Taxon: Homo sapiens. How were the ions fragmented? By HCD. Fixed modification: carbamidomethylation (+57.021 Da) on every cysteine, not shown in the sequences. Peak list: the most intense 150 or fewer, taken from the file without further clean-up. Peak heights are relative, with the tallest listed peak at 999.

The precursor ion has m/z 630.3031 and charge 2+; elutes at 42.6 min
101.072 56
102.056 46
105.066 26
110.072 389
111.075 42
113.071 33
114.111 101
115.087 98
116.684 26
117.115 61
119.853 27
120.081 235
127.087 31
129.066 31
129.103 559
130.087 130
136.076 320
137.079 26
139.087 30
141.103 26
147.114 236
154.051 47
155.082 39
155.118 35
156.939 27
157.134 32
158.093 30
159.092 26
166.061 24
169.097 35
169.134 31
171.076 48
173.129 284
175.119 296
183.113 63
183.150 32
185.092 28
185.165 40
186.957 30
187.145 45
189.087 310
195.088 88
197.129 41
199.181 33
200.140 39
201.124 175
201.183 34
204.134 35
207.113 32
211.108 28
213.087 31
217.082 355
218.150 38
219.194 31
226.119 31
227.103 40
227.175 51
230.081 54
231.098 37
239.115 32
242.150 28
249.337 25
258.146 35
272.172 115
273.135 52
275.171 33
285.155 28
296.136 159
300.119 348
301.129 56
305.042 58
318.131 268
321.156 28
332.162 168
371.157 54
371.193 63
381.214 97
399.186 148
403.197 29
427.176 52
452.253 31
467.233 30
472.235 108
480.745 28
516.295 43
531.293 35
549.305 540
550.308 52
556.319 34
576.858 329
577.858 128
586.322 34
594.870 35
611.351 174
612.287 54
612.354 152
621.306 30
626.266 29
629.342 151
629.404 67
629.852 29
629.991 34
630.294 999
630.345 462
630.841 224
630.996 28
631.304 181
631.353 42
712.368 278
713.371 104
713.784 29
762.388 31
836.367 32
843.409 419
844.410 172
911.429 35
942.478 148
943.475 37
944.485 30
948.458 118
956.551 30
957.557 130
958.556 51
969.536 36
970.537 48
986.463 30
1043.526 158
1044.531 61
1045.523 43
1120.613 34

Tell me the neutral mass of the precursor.
(m/z − 1.00728) × 2 = 1258.592 Da.

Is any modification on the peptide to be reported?
No, there is none to report.

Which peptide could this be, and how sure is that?
SETVMYPAYAK
Conf.: very high

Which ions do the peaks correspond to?
102.056: E immonium
129.103: y1-H2O
130.087: y1-NH3
136.076: Y immonium
137.079: Y immonium isotope
141.103: internal-PA-CO
147.114: y1
169.097: internal-PA
189.087: a2
200.140: y2-H2O
201.124: y2-NH3
213.087: internal-ET-H2O
217.082: b2
218.150: y2
231.098: internal-ET
300.119: b3-H2O
318.131: b3
332.162: internal-YPA
381.214: y3
399.186: b4-H2O
403.197: internal-PAYA
452.253: y4
549.305: y5
550.308: y5 isotope
712.368: y6
713.371: y6 isotope
843.409: y7
844.410: y7 isotope
942.478: y8
943.475: y8 isotope
944.485: y8 2nd isotope
1043.526: y9
1044.531: y9 isotope